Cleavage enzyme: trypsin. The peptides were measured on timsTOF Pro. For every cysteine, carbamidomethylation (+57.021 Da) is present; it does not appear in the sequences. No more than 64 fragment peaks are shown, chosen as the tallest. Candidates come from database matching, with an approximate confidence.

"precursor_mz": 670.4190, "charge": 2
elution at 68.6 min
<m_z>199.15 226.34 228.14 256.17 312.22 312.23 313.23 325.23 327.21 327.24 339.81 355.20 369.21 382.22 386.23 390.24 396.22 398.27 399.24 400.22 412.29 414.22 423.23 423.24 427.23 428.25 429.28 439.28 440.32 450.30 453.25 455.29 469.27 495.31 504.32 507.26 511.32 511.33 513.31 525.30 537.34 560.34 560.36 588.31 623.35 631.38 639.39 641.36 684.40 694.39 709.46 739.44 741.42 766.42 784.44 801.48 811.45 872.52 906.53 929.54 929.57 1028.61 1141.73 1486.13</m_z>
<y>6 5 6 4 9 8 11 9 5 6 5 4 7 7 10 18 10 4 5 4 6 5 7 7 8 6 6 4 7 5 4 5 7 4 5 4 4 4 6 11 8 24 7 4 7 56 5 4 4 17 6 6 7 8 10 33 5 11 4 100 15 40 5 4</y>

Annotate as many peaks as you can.
199.15  b2
312.22  b3
390.24  y4
428.25  y10-NH3^2
450.30  b5-H2O
560.34  y6
631.38  y7
709.46  b8
801.48  y9
872.52  y10
929.54  y11
1028.61  y12

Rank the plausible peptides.
VVIVGAGIAGLTAAK
Match confidence: very high